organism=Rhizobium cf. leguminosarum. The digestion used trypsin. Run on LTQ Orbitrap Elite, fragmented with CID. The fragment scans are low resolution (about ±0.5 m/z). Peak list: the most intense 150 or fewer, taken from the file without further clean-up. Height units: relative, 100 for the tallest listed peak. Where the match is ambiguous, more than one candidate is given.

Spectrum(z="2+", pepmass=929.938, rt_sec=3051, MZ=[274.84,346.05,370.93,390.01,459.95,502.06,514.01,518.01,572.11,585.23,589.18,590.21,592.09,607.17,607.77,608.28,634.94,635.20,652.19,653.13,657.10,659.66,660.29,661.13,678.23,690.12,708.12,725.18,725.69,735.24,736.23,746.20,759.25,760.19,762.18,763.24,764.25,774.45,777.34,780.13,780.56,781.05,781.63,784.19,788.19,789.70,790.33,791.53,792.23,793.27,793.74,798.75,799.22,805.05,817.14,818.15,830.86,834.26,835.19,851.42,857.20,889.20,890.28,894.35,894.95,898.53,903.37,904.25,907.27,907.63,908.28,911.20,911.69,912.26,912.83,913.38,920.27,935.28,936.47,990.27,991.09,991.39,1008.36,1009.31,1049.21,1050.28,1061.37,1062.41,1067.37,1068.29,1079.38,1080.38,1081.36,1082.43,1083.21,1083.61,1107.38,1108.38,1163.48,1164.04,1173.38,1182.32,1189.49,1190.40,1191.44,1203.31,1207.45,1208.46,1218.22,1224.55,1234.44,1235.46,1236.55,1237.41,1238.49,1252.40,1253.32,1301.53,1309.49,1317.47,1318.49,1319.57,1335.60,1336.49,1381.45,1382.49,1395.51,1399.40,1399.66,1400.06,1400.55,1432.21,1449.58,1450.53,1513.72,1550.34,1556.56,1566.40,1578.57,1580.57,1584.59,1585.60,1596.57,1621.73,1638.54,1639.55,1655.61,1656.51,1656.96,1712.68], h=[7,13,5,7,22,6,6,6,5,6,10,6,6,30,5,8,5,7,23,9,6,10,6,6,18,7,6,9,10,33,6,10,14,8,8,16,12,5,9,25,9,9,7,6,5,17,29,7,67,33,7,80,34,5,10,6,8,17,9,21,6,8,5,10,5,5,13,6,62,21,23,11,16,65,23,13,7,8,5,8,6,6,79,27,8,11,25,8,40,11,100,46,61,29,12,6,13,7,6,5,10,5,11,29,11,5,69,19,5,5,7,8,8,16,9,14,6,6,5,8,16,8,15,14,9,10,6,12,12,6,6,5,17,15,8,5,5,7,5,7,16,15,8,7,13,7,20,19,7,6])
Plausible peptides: {"YVFNQQATDGGAFNAAGK": 0.99}
Formula: C82H119N23O27
Calculated monoisotopic mass: 1857.8646 Da
Explained intensity: 59%
Bonds covered: 16 of 17
Annotation:
y12	1079.38
y16^2+	798.75
y11	1008.36
y13	1207.45
y9	792.23
y10	907.27
y12 isotope	1080.38
b9	1067.37
y9 isotope	793.27
y8	735.24
y6	607.17
y13-17	1190.40
y11 isotope	1009.31
b6	780.13
y12-18	1061.37
b5	652.19
b7	851.42
b16	1655.61
y13 isotope	1208.46
b16 isotope	1656.51
y7	678.23
b7-17	834.26
y15	1449.58
b6-17	763.24
b15	1584.59
y14-17	1318.49
y15 isotope	1450.53
b15 isotope	1585.60
y14	1335.60
y14 isotope	1336.49
b12	1252.40
y4	346.05
b10-17	1107.38
b16-17	1638.54
b13	1399.40
b9-17	1050.28
b9 isotope	1068.29
y13-17 isotope	1191.44
y13-18	1189.49
y6-18	589.18
b13-17	1382.49
y15^2+	725.18
b13-18	1381.45
b5 isotope	653.13
b7-17 isotope	835.19
y14-17 isotope	1319.57
b12-17	1235.46
b6-18	762.18
y16	1596.57
b8-17	935.28
y14-18	1317.47
y10-18	889.20
b10-17 isotope	1108.38
b16-17 isotope	1639.55
b5-17	635.20
b12-18	1234.44
y7-18	660.29
b12 isotope	1253.32
y8 isotope	736.23
b11-18	1163.48
b17	1712.68
b8-17 isotope	936.47
y16-18	1578.57
a15	1556.56